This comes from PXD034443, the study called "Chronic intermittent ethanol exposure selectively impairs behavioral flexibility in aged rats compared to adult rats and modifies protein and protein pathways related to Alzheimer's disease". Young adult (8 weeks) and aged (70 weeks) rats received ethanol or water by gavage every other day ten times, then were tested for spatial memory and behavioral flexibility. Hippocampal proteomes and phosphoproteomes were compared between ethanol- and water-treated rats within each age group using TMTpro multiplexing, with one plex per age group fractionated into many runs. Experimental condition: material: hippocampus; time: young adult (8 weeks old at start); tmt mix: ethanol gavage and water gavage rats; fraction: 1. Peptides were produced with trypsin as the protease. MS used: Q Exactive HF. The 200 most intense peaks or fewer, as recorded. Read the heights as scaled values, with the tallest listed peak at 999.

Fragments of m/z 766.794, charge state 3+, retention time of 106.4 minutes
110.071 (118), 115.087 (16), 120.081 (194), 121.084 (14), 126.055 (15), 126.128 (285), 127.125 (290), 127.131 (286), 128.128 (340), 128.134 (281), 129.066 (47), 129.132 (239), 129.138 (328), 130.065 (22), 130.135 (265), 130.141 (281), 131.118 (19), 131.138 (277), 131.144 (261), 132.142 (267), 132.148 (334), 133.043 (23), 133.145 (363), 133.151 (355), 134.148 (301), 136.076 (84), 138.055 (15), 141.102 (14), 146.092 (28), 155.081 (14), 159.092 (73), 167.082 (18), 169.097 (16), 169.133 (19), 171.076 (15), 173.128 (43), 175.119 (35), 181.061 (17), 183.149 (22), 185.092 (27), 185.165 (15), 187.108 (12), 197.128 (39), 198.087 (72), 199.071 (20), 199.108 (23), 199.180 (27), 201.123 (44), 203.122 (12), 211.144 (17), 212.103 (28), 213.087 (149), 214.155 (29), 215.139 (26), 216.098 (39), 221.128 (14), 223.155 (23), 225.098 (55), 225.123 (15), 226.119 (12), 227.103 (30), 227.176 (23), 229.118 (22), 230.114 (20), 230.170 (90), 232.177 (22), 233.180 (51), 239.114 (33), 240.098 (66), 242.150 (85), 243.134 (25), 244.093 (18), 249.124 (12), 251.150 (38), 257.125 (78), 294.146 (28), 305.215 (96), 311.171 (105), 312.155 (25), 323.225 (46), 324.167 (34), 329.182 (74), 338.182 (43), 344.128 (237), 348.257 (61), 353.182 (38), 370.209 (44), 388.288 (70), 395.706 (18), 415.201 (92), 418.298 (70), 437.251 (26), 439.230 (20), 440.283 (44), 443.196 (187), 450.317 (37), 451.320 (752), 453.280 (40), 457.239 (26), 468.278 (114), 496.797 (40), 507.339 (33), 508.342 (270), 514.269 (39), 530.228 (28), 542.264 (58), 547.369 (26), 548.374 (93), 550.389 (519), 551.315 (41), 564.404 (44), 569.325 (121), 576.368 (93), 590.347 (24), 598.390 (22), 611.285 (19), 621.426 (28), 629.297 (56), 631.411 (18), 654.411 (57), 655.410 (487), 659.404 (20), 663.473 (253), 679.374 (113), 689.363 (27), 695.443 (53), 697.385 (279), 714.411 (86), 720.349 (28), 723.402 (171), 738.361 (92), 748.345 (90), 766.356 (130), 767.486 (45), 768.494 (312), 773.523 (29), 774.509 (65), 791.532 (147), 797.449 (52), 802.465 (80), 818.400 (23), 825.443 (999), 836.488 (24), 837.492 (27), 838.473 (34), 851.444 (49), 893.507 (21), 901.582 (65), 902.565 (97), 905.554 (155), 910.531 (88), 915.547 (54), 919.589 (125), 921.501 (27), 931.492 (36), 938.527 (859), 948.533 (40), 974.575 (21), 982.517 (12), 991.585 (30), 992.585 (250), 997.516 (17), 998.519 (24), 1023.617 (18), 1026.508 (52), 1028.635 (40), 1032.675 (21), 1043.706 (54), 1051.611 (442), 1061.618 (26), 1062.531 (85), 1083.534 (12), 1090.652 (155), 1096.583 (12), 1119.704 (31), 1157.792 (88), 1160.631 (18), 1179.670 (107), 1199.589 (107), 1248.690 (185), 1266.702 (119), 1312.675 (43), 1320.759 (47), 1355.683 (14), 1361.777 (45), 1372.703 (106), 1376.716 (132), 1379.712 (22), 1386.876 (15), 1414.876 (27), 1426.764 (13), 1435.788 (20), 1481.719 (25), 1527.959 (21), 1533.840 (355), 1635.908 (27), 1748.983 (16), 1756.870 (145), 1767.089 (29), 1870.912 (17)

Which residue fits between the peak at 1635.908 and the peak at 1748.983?
A difference of 113.075 is observed; it matches leucine or isoleucine (L/I), residue mass 113.084.

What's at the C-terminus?
K (lysine).

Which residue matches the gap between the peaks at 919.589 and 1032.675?
Delta = 113.086; match: leucine or isoleucine (L/I) (residue mass 113.084).

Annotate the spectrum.
- y(1) +K[+304.2071], 451.32
- y(2) +V, 550.39
- y(3) +L, 663.47
- y(4) +Q, 791.53
- y(5) +Q, 919.59
- y(6) +I, 1032.68
- y(7) +S, 1119.70
- b(1) +[+304.2071]-Y, 468.28
- b(2) +T, 569.33
- b(3) +Q, 697.39
- b(4) +Q, 825.44
- b(5) +I, 938.53
- b(6) +I, 1051.61
- b(7) +Q, 1179.67
- b(8) +S, 1266.70
- b(11) +IQQ, 1635.91
- b(12) +L, 1748.98
- y(4)-H2O, 773.52
- y(4)-NH3, 774.51
- y(5)-NH3, 902.57
- b(2)-H2O, 551.32
- b(3)-H2O, 679.37
- b(5)-NH3, 921.50
- b(8)-H2O, 1248.69
- b(9)-H2O, 1361.78
- a(1), 440.28
- a(4), 797.45
- a(5), 910.53
- a(6), 1023.62
- int. SI-CO, 173.13
- int. QS-H2O, 198.09
- int. II-CO, 199.18
- int. SI, 201.12
- int. TQ-H2O, 212.10
- int. QI-CO, 214.16
- int. QS, 216.10
- int. II, 227.18
- int. TQ, 230.11
- int. QI, 242.15
- int. QQ, 257.13
- int. IQS-H2O, 311.17
- int. IQS, 329.18
- int. QQI, 370.21
- int. QSIQ, 457.24
- immonium Y, 136.08
- intact tag, 305.22
- tag reporter, 126.13
- tag reporter, 127.13
- tag reporter, 127.13
- tag reporter, 128.13
- tag reporter, 128.13
- tag reporter, 129.13
- tag reporter, 129.14
- tag reporter, 130.14
- tag reporter, 130.14
- tag reporter, 131.14
- tag reporter, 131.14
- tag reporter, 132.14
- tag reporter, 132.15
- tag reporter, 133.15
- tag reporter, 133.15
- tag reporter, 134.15

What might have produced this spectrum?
{"[+304.2071]-YTQQIIQSIQQLVK[+304.2071]": "99%"}

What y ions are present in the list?
y1, y2, y3, y4, y5, y6 and y7.

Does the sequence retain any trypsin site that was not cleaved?
No.